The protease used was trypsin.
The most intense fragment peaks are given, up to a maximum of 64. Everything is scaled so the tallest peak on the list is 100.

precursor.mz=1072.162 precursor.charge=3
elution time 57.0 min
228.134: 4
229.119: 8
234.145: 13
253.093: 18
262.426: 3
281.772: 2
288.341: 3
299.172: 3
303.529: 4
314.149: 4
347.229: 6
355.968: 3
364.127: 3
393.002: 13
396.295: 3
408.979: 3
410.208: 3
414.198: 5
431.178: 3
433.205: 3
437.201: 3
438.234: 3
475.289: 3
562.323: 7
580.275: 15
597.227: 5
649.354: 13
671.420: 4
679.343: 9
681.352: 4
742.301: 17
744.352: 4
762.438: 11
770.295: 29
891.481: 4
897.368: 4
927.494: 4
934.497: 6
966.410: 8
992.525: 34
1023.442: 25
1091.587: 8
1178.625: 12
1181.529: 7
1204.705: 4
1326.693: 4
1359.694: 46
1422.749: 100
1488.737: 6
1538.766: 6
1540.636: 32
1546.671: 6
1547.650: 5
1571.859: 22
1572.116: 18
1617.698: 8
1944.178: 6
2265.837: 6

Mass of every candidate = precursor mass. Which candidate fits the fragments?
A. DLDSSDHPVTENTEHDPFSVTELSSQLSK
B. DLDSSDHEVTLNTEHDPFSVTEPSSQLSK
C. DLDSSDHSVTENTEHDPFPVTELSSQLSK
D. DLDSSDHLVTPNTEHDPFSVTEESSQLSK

Best fit: A

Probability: 0.99
Ion assignments: 234.145 = y2, 347.229 = y3, 475.289 = y4, 562.323 = y5, 649.354 = y6, 762.438 = y7, 891.481 = y8, 992.525 = y9, 1091.587 = y10, 1178.625 = y11, 1422.749 = y13, 229.119 = b2, 431.178 = b4, 770.295 = b7, 966.410 = b9, 1540.636 = b14, 742.301 = a7, 253.093 = internal DH
Probable second peptide in the scan: AINDLADSYGQEWTYNQR/2 at m/z 1072.49, with 299.172 = b3, 414.198 = b4, 1181.529 = y9, 1617.698 = y13